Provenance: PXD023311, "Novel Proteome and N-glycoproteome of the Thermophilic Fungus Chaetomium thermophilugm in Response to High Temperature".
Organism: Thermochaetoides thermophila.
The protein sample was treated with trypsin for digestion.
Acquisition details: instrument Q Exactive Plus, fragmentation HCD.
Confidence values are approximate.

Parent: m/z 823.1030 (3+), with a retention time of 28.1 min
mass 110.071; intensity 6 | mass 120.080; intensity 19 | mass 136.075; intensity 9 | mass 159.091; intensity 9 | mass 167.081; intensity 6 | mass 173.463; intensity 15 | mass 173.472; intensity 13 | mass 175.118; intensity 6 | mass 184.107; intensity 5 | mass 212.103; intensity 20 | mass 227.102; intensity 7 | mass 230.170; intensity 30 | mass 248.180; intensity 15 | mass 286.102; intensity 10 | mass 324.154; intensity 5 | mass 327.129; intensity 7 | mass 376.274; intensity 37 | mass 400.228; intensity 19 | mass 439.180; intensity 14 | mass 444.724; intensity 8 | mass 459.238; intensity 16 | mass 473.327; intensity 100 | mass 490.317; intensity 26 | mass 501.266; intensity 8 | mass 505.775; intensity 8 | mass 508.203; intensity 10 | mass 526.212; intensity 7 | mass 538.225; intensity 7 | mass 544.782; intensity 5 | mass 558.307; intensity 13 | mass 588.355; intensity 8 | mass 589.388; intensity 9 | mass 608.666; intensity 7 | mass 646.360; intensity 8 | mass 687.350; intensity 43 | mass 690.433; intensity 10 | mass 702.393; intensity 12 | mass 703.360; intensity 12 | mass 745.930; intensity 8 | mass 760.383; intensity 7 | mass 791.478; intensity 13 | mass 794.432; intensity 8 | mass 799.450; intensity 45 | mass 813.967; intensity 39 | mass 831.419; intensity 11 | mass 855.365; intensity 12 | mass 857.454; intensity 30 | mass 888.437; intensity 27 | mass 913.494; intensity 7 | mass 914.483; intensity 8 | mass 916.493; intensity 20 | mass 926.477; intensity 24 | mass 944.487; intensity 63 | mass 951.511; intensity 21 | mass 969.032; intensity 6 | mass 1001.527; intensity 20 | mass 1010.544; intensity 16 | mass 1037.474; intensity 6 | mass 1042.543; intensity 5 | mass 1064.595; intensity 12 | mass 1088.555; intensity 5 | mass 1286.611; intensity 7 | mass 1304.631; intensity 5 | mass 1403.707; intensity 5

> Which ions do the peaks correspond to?
intact tag = 230.170, y1 = 376.274, y2 = 490.317, y3 = 589.388, y4 = 690.433, b4 = 703.360, b5 = 760.383, y5 = 791.478, b6 = 831.419, b7 = 888.437, y6 = 951.511, b8 = 1001.527, y7 = 1064.595, b9 = 1088.555, b11-18 = 1286.611, b11 = 1304.631, b12 = 1403.707

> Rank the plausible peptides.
{"[TMT6plex]-Q[Deamidated]C[Carbamidomethyl]ALGAGLSESVIC[Carbamidomethyl]TTVNK[TMT6plex]": 0.98}

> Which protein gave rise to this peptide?
acetyl-CoA C-acetyltransferase (CTHT_0054890, G0SBV1, Chaetomium thermophilum), residues 72 to 90.

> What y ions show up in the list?
y1, y2, y3, y4, y5, y6 and y7.

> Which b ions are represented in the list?
b4, b5, b6, b7, b8, b9, b11 and b12.

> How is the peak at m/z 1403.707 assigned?
Ion: b12. m/z: 1403.707. Corresponds to the first 12 residues (QCALGAGLSESV), charge 1+.